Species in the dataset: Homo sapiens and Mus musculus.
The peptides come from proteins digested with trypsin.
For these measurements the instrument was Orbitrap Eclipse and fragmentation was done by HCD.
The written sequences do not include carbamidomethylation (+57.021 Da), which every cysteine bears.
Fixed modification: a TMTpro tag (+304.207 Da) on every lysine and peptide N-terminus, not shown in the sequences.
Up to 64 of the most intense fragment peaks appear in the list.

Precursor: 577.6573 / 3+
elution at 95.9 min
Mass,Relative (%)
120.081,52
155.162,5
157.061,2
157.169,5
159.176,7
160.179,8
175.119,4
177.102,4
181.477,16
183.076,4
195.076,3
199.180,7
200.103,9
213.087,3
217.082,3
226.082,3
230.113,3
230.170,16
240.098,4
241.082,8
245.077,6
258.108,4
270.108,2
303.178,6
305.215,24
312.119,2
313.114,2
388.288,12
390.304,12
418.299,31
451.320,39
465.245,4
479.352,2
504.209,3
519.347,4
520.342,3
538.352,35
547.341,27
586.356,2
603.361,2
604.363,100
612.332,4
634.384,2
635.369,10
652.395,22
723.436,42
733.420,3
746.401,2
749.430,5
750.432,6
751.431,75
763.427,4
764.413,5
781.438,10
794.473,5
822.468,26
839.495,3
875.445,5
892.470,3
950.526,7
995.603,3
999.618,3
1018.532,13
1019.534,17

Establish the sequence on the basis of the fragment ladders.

For precursor m/z 577.6573 and charge 3+: neutral mass 1729.950 Da.

The y series goes from the C-terminus, and its starting value is water plus a proton (19.018):
y1 451.320: +432.302 = K(+304.21)
y2 538.352: +87.032 = S
y3 652.395: +114.043 = N
y4 781.438: +129.043 = E
Taking the last y ion from MH+ leaves 949.52 = an unresolved gap

b series read N-terminus first; origin at a proton (1.007):
b1 418.299: +417.292 = L/I with the terminal +304.21
b2 547.341: +129.042 = E
b3 604.363: +57.022 = G
b4 751.431: +147.068 = F
b5 822.468: +71.037 = A
b6 950.526: +128.058 = Q

Answer: the peptide is LEGFAQENSK, with calculated mass 1729.950 Da. The mass differences alone cannot distinguish L from I.

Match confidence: firm, 99%
What each peak is:
120.081: immonium F
200.103: internal AQ
230.113: internal QE-CO
240.098: internal QE-H2O
258.108: internal QE
305.215: cleaved tag
390.304: a1
418.299: b1
451.320: y1
519.347: a2
520.342: y2-H2O
538.352: y2
547.341: b2
586.356: b3-H2O
604.363: b3
634.384: y3-H2O
635.369: y3-NH3
652.395: y3
723.436: a4
733.420: b4-H2O
751.431: b4
763.427: y4-H2O
764.413: y4-NH3
781.438: y4
794.473: a5
822.468: b5
892.470: y5-NH3
950.526: b6